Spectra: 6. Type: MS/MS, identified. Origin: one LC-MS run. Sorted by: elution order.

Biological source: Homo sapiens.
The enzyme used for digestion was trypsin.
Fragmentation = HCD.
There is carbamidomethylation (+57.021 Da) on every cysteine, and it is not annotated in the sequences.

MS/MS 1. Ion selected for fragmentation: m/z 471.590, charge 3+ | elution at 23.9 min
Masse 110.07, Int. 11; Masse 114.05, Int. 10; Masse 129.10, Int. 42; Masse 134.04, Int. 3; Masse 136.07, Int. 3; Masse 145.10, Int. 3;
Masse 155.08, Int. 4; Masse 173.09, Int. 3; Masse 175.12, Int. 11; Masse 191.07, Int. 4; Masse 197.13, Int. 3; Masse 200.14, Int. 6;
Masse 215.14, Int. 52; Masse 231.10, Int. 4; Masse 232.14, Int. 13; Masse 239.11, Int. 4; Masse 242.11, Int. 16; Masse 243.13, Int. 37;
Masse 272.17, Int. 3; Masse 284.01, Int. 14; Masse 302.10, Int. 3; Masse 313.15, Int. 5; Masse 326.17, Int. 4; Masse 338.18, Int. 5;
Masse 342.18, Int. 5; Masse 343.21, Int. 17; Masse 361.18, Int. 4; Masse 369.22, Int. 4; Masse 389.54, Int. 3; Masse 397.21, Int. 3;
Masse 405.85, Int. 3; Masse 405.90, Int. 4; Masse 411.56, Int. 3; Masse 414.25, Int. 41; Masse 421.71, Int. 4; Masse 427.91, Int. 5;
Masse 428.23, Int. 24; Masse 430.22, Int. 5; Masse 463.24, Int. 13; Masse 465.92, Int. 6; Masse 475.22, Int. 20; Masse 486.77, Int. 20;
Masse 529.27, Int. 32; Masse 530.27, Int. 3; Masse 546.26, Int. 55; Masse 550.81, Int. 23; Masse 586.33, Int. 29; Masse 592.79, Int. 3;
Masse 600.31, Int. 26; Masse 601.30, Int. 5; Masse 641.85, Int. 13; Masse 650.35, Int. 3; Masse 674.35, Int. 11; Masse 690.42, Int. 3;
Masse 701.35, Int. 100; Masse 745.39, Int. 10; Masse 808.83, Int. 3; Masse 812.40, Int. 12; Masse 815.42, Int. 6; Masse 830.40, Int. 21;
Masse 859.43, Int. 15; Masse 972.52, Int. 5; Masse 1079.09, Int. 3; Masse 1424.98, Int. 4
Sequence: (ac)-AQAKINAKANEGR
Confidence in the match: 99%
PTMs: acetylation on the N-terminus
Monoisotopic mass: 1411.7532 Da
Explained intensity: 34%
Marked peaks: 114.05 is b1, 175.12 is y1, 232.14 is y2, 242.11 is b2, 313.15 is b3, 326.17 is b6-NH3²⁺, 361.18 is y3, 421.71 is y8-NH3²⁺, 430.22 is y8²⁺, 465.92 is parent-NH3³⁺, 475.22 is y4, 486.77 is y9²⁺, 546.26 is y5, 550.81 is y10²⁺, 586.33 is y11²⁺, 641.85 is y12-NH3²⁺, 650.35 is y12²⁺, 674.35 is y6, 745.39 is y7, 859.43 is y8, 972.52 is y9

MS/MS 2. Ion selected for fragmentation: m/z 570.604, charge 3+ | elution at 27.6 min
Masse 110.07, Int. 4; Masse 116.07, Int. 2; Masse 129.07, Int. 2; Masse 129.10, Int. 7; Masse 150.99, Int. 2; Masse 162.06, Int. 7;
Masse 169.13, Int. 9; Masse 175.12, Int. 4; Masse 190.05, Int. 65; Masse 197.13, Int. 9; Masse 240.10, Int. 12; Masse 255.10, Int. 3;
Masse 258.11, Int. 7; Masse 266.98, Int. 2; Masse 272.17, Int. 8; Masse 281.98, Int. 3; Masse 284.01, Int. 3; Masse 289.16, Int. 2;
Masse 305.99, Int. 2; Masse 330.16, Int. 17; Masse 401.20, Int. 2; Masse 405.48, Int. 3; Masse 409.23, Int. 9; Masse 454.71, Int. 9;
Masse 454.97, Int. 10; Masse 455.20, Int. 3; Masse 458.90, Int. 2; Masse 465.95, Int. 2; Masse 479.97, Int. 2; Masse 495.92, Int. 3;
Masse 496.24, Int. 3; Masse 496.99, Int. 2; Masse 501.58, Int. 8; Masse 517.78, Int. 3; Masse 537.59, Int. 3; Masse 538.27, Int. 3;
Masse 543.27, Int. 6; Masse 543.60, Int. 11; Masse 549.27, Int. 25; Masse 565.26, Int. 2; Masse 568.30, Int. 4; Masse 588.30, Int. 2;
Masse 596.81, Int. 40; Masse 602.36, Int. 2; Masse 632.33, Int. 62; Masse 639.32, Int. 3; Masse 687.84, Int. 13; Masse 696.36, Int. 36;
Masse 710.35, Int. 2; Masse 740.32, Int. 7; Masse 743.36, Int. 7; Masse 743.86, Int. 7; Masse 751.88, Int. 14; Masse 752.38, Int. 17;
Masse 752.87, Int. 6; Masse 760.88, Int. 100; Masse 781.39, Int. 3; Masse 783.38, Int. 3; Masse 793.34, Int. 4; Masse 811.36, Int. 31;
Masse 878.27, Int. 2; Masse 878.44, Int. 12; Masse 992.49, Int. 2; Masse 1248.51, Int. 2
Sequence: (ac)-M(ox)EQAGTRPAATEHPR
Confidence in the match: 99%
PTMs: acetylation on the N-terminus and oxidation on M1
Monoisotopic mass: 1708.7951 Da
Explained intensity: 69%
Marked peaks: 110.07 is Imm-H, 129.07 is AG internal, 162.06 is a1, 175.12 is y1, 190.05 is b1, 240.10 is EQ-H2O internal, 255.10 is b2-CH4SO, 258.11 is EQ internal, 272.17 is y2, 409.23 is y3, 517.78 is y9²⁺, 538.27 is y4, 549.27 is parent-CH4SO³⁺, 568.30 is y10²⁺, 588.30 is y11-NH3²⁺, 596.81 is y11²⁺, 632.33 is y12²⁺, 639.32 is y5, 687.84 is y13-NH3²⁺, 696.36 is y13²⁺, 710.35 is y6, 751.88 is y14-H2O²⁺, 752.38 is y14-H2O²⁺ isotope, 760.88 is y14²⁺, 781.39 is y7, 878.44 is y8

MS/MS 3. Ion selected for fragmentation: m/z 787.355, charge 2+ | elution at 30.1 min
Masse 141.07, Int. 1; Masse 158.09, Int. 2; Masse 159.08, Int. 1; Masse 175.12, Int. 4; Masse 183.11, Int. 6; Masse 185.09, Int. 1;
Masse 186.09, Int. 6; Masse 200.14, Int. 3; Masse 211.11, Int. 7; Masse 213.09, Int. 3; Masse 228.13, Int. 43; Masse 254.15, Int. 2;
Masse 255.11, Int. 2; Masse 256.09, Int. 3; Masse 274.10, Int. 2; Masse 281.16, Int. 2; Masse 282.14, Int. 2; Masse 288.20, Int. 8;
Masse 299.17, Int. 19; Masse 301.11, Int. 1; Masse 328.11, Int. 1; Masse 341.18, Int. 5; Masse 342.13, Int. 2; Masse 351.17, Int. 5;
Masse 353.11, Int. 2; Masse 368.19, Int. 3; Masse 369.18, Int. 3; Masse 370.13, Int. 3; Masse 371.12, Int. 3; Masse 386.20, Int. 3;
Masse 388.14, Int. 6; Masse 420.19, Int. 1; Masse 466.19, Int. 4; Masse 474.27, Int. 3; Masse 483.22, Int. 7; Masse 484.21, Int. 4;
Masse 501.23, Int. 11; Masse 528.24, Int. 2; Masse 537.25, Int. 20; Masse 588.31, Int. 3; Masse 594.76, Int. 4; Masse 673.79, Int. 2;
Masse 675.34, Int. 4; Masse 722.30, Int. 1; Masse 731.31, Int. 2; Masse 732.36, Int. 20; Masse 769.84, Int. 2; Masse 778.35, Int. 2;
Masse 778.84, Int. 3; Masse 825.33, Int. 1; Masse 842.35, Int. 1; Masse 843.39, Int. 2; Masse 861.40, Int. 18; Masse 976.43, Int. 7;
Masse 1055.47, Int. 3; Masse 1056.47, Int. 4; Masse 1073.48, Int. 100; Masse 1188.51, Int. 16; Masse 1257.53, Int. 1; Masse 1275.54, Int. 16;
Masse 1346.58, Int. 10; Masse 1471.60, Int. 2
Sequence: LNASDPDEGSNGELR
Confidence in the match: 98%
PTMs: none
Monoisotopic mass: 1572.7016 Da
Explained intensity: 91%
Marked peaks: 141.07 is AS-H2O internal, 158.09 is y1-NH3, 159.08 is AS internal, 175.12 is y1, 185.09 is DP-CO internal, 186.09 is NA internal, 200.14 is a2, 211.11 is b2-NH3, 213.09 is DP internal, 228.13 is b2, 256.09 is ASD-H2O internal, 274.10 is ASD internal, 281.16 is b3-H2O, 282.14 is b3-NH3, 288.20 is y2, 299.17 is b3, 301.11 is NGE internal, 328.11 is DPD internal, 342.13 is PDE internal, 368.19 is b4-H2O, 369.18 is b4-NH3, 386.20 is b4, 388.14 is NASD internal, 474.27 is y4, 483.22 is b5-H2O, 484.21 is b5-NH3, 501.23 is b5, 528.24 is y10-H2O²⁺, 537.25 is y10²⁺, 588.31 is y5, 594.76 is y11²⁺, 673.79 is y13²⁺, 675.34 is y6, 722.30 is y14-NH3²⁺, 732.36 is y7, 778.35 is parent-H2O²⁺, 778.84 is parent-NH3²⁺, 825.33 is b8-NH3, 842.35 is b8, 843.39 is y8-H2O, 861.40 is y8, 976.43 is y9, 1055.47 is y10-H2O, 1056.47 is y10-H2O isotope, 1073.48 is y10, 1188.51 is y11, 1257.53 is y12-H2O, 1275.54 is y12, 1346.58 is y13

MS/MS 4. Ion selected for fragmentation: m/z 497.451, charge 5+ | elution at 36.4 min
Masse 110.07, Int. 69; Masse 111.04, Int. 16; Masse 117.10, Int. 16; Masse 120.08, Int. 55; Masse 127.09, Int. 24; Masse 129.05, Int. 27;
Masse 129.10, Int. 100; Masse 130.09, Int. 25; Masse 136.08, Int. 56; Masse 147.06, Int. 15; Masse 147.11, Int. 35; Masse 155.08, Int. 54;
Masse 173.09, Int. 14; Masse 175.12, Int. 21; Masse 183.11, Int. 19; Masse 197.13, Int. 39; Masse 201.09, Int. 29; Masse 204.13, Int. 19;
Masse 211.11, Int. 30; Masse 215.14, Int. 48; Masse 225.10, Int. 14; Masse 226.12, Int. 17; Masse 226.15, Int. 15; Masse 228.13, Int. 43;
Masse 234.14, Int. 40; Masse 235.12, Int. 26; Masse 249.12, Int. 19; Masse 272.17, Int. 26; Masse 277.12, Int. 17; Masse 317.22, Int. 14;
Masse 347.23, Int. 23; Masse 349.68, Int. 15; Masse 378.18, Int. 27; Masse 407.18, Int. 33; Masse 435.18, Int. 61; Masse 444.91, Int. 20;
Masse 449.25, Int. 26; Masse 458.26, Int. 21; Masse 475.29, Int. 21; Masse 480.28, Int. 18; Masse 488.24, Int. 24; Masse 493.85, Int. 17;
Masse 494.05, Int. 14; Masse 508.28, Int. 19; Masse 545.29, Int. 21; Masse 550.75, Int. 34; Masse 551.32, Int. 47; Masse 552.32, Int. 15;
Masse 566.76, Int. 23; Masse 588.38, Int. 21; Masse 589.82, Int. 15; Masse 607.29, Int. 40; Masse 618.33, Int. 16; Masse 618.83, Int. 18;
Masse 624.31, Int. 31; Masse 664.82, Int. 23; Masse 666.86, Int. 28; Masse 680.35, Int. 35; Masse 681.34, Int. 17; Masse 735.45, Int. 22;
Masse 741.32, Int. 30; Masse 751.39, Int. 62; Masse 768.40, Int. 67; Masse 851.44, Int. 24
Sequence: EWHPDKNKDPGAEDKFIQISK via the M+1 peak
Confidence in the match: 90%
PTMs: none
Monoisotopic mass: 2481.2288 Da
Explained intensity: 36%
Marked peaks: 110.07 is Imm-H, 120.08 is Imm-F, 129.10 is y1-H2O, 130.09 is y1-NH3, 147.11 is y1, 226.12 is PGA internal, 234.14 is y2, 347.23 is y3, 435.18 is b3-H2O, 444.91 is y12³⁺, 458.26 is y4-NH3, 475.29 is y4, 493.85 is parent-NH3⁵⁺, 494.05 is parent-NH3⁵⁺ isotope, 545.29 is y9-H2O²⁺, 566.76 is b9-H2O²⁺, 588.38 is y5, 589.82 is y10²⁺, 618.33 is y11²⁺, 618.83 is y11²⁺ isotope, 666.86 is y12²⁺, 735.45 is y6

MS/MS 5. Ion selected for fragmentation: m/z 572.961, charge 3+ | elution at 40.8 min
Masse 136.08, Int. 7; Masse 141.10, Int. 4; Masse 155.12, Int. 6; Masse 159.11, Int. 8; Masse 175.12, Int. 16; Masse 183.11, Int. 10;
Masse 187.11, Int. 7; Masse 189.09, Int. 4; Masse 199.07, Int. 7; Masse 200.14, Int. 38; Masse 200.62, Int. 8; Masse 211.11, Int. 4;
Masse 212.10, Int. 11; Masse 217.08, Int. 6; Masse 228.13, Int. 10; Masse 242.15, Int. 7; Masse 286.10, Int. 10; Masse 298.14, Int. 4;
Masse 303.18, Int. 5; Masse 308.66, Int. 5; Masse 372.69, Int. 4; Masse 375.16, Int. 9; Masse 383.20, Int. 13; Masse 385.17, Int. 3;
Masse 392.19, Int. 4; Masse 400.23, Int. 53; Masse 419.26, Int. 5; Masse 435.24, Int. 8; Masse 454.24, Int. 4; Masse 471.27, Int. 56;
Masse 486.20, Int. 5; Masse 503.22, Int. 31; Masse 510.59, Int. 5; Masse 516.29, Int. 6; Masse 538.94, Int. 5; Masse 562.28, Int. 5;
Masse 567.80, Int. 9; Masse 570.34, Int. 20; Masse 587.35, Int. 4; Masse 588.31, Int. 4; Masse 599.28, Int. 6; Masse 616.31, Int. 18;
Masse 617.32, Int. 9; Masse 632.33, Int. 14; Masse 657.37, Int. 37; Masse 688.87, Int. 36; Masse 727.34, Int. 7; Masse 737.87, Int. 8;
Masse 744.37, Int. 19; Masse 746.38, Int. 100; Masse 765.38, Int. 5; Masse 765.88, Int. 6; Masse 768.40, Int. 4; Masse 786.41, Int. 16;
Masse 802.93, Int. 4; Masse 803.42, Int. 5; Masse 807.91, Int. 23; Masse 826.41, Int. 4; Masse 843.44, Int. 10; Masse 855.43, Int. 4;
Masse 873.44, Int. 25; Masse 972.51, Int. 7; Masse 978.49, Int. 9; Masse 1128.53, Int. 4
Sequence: PNYQLQVSESVAPGAR via the M+1 peak
Confidence in the match: 90%
PTMs: none
Monoisotopic mass: 1714.8638 Da
Explained intensity: 60%
Marked peaks: 136.08 is Imm-Y, 159.11 is VS-CO internal, 175.12 is y1, 187.11 is VS internal, 189.09 is SE-CO internal, 199.07 is SE-H2O internal, 200.14 is QV-CO internal, 200.62 is y4²⁺, 212.10 is b2, 217.08 is SE internal, 228.13 is QV internal, 242.15 is QL internal, 303.18 is y3, 375.16 is b3, 383.20 is y4-NH3, 400.23 is y4, 454.24 is y5-NH3, 471.27 is y5, 486.20 is b4-NH3, 503.22 is b4, 570.34 is y6, 588.31 is a5, 599.28 is b5-NH3, 616.31 is b5, 657.37 is y7, 727.34 is b6-NH3, 744.37 is b6, 768.40 is y8-H2O, 786.41 is y8, 826.41 is b7-NH3, 843.44 is b7, 855.43 is y9-H2O, 873.44 is y9, 972.51 is y10, 1128.53 is b10-H2O

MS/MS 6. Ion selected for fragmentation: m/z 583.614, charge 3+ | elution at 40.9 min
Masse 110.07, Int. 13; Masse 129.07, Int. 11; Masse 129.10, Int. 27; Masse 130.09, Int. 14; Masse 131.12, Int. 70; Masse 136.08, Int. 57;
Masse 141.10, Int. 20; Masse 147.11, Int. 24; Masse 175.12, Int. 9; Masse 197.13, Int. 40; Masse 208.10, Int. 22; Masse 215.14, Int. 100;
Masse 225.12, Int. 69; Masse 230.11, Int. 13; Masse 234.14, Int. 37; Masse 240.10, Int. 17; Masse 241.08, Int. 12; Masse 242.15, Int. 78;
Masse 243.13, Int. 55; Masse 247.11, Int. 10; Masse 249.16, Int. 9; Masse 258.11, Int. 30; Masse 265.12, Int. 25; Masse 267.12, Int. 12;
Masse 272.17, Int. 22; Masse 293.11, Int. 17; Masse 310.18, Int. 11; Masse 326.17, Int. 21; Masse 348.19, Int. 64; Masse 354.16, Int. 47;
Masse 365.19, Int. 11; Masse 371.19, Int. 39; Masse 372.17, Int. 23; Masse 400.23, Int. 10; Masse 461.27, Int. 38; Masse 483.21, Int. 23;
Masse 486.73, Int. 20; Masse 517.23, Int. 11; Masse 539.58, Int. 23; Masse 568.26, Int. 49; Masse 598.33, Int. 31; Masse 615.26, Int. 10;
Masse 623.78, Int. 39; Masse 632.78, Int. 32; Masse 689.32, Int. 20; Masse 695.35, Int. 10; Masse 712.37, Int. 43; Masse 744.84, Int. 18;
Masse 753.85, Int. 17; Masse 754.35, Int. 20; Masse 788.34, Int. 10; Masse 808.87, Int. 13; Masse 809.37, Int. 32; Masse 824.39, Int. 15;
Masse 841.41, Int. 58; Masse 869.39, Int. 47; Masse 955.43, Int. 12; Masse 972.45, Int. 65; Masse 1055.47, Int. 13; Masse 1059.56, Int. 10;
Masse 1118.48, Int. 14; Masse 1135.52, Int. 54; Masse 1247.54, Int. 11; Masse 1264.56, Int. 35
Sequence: IQEIEYMENHINSK via the M+1 peak
Confidence in the match: 90%
PTMs: none
Monoisotopic mass: 1746.8247 Da
Explained intensity: 76%
Marked peaks: 110.07 is Imm-H, 129.10 is y1-H2O, 130.09 is y1-NH3, 136.08 is Imm-Y, 147.11 is y1, 215.14 is EI-CO internal, 225.12 is b2-NH3, 230.11 is QE-CO internal, 234.14 is y2, 240.10 is QE-H2O internal, 242.15 is b2, 243.13 is EI internal, 258.11 is QE internal, 265.12 is EY-CO internal, 293.11 is EY internal, 348.19 is y3, 354.16 is b3-NH3, 365.19 is NHI internal, 371.19 is b3, 372.17 is EIE internal, 461.27 is y4, 486.73 is y8²⁺, 568.26 is y9²⁺, 598.33 is y5, 623.78 is y10-H2O²⁺, 632.78 is y10²⁺, 689.32 is y11²⁺, 695.35 is y6-NH3, 712.37 is y6, 744.84 is y12-H2O²⁺, 753.85 is y12²⁺, 754.35 is y12²⁺ isotope, 808.87 is y13-H2O²⁺, 809.37 is y13-NH3²⁺, 824.39 is y7-NH3, 841.41 is y7, 955.43 is y8-NH3, 972.45 is y8, 1118.48 is y9-NH3, 1135.52 is y9, 1264.56 is y10